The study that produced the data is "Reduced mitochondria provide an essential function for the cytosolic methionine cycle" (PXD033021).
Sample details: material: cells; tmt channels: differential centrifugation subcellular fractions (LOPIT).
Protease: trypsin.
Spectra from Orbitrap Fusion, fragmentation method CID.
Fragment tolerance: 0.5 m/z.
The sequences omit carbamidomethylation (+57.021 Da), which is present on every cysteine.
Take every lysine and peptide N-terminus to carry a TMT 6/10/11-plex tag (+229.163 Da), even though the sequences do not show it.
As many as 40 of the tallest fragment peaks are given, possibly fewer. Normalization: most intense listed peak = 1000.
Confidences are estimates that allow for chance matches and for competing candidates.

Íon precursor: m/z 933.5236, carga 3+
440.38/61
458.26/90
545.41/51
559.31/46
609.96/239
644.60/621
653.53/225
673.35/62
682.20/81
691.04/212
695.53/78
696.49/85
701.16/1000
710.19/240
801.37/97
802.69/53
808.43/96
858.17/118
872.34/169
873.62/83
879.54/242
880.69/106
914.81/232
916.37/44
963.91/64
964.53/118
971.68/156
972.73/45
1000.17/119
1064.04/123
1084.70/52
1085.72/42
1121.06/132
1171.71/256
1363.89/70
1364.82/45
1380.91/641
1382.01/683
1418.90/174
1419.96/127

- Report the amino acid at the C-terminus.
  Residue: arginine (R).

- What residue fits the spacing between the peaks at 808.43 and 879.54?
  The residue mass of alanine (A) is 71.04, which matches the gap of 71.11.

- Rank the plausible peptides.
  {"LNTHIAPIESIPAQIVAQNTPWR": 0.99}

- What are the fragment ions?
  458.26	y(3)
559.31	y(4)
673.35	y(5)
801.37	y(6)
872.34	y(7)
971.68	y(8)
1084.70	y(9)
1380.91	y(12)
691.04	y(12)(2+)
695.53	b(4)
808.43	b(5)
879.54	b(6)
545.41	b(8)(2+)
609.96	b(9)(2+)
653.53	b(10)(2+)
1418.90	b(11)
710.19	b(11)(2+)
858.17	b(14)(2+)
914.81	b(15)(2+)
964.53	b(16)(2+)
1064.04	b(18)(2+)
644.60	b(10)-H2O(2+)
701.16	b(11)-H2O(2+)
1121.06	y(20)(2+) or b(19)(2+)
880.69	b(6) 13C
972.73	y(8) 13C
1085.72	y(9) 13C
1382.01	y(12) 13C
1419.96	b(11) 13C

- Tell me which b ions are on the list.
  b4, b5, b6, b8, b9, b10, b11, b14, b15, b16 and b18.

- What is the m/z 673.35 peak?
  Peak at m/z 673.35, assigned y(5): the last 5 residues (NTPWR), charge 1+.

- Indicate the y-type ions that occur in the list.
  y3, y4, y5, y6, y7, y8, y9 and y12.

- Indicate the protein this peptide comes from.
  Narbonolide/10-deoxymethynolide synthase PikA1 (PAPYR_8948, A0ABQ8U9J5), residues 14026 to 14048.